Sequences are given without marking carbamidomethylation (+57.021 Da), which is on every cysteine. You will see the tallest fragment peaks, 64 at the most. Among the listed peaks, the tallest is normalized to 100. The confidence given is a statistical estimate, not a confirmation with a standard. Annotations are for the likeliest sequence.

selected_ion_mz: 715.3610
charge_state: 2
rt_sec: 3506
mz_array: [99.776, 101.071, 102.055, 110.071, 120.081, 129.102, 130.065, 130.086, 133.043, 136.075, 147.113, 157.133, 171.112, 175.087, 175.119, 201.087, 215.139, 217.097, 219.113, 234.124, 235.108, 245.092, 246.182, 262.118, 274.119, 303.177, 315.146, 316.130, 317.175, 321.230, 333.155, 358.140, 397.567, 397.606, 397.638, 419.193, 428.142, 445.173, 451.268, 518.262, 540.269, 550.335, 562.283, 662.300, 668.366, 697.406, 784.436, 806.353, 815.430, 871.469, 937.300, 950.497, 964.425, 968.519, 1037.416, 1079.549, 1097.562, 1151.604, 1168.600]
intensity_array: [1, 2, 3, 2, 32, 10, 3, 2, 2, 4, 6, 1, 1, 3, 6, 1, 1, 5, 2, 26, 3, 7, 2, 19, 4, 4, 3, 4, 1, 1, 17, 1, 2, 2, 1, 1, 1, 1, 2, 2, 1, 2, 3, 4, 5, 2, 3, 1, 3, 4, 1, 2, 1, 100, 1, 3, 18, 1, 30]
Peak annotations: 175.119 is y1 +R; 451.268 is y3 +YL; 550.335 is y4 +V; 697.406 is y5 +F; 784.436 is y6 +S; 871.469 is y7 +S; 968.519 is y8 +P; 1097.562 is y9 +E; 1168.600 is y10 +A; 262.118 is b2 +NF; 333.155 is b3 +A; 1079.549 is y9-H2O; 245.092 is b2-NH3; 315.146 is b3-H2O; 316.130 is b3-NH3; 445.173 is b4-NH3; 234.124 is a2; 201.087 is int AE; 217.097 is int SF-H2O; 219.113 is int FA; 235.108 is int SF; 419.193 is int PSSF; 518.262 is int PSSFV; 102.055 is E immonium; 120.081 is F immonium; 136.075 is Y immonium
Likeliest peptide: NFAEPSSFVYLR, probability 99%
Modifications: none
Chemical formula: C67H96N16O19
Monoisotopic mass: 1428.7038 Da
Precursor error: +2.6 ppm
Matched intensity: 79%
Bonds covered: 9 of 11
Protein match: Glycogen debranching enzyme (A0A3Q0KC14)
Location: 505-516
Stretches of unproven order: N1-F2, Y10-L11

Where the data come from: Sample: Schistosoma mansoni. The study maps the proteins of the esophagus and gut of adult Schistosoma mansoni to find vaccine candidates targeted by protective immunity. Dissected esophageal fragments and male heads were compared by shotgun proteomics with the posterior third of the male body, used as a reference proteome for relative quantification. Cleavage enzyme: trypsin.